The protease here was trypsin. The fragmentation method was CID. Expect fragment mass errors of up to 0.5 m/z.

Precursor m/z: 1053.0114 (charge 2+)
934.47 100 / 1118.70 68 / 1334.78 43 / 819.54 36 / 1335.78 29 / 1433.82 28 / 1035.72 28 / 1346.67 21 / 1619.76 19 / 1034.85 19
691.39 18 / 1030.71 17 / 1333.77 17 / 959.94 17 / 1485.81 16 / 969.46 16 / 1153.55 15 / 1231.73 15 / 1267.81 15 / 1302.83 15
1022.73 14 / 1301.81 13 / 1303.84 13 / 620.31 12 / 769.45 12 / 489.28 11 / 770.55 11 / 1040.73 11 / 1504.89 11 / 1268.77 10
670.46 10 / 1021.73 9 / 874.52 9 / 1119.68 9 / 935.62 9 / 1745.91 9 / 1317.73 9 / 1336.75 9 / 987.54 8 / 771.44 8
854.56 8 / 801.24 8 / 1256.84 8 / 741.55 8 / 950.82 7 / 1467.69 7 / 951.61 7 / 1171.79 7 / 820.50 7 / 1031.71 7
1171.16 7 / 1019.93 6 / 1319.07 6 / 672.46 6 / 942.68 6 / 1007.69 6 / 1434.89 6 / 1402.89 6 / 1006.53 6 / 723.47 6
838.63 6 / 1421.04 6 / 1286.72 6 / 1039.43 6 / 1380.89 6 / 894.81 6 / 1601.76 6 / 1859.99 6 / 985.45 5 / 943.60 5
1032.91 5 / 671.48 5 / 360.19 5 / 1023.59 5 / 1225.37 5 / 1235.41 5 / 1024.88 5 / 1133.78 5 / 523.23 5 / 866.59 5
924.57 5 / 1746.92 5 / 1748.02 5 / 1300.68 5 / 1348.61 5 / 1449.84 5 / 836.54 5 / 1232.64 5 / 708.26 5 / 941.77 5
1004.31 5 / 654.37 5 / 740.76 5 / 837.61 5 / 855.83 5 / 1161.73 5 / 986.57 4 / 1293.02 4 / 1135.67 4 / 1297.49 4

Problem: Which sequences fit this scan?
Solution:
1) SVLSVDASDLAIDQAMENAR | almost certain

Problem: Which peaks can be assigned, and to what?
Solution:
  360.19 y3
  489.28 y4
  620.31 y5
  691.39 y6
  819.54 y7
  934.47 y8
  1118.70 y10
  1231.73 y11
  1346.67 y12
  1433.82 y13
  1504.89 y14
  1619.76 y15
  959.94 y18++
  672.46 b7
  874.52 b9
  987.54 b10
  1171.79 b12
  1286.72 b13
  1485.81 b15
  1745.91 b17
  1859.99 b18
  1601.76 y15-H2O
  654.37 b7-H2O
  741.55 b8-H2O
  969.46 b10-H2O
  820.50 y7 iso1
  935.62 y8 iso1
  1119.68 y10 iso1
  1232.64 y11 iso1
  1434.89 y13 iso1
  1746.92 b17 iso1

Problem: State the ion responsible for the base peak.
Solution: The peak at m/z 934.47 is y8: the last 8 residues (DQAMENAR), charge 1+.

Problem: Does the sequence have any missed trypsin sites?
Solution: Count: 0.

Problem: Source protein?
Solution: 23S rRNA (Cytosine1962-C5)-methyltransferase (SAMN02745229_03055, A0A1M6B062, Butyrivibrio fibrisolvens), residues 265 to 284.